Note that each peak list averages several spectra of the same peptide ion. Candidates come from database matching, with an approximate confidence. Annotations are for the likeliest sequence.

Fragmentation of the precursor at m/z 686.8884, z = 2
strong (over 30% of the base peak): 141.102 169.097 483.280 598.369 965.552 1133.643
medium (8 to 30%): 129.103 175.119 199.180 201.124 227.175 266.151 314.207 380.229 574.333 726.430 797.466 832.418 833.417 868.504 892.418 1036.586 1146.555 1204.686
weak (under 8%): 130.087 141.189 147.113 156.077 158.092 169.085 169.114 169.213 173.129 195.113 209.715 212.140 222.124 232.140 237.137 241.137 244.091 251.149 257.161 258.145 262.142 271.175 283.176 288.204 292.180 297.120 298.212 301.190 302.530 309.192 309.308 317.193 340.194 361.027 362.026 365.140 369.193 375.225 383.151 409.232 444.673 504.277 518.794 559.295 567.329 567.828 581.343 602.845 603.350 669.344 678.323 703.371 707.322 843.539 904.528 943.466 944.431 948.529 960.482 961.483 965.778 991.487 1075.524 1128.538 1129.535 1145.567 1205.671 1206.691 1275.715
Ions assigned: 175.12 = y1 +R, 317.19 = y3 +AA, 598.37 = y6 +PAL, 726.43 = y7 +Q, 797.47 = y8 +A, 868.50 = y9 +A, 965.55 = y10 +P, 483.28 = y10^2, 1036.59 = y11 +A, 518.79 = y11^2, 1133.64 = y12 +P, 567.33 = y12^2, 1204.69 = y13 +A, 602.85 = y13^2, 1275.72 = y14 +A, 169.10 = b2 +PA, 158.09 = y1-NH3, 581.34 = y6-NH3, 948.53 = y10-NH3, 222.12 = b3-H2O, 141.10 = a2, 212.14 = a3, 266.15 = int(PAP), 567.83 = y12^2 isotope, 603.35 = y13^2 isotope, 1205.67 = y13 isotope, 1206.69 = y13 2nd isotope
Assignment: PAAPAPAAQPALAAR
P(correct): 99%
Modified residues: none | Elemental formula: C61H101N19O17 | Share of listed intensity explained: 63%

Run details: The analysed material came from Escherichia coli. Fragmentation was done with HCD.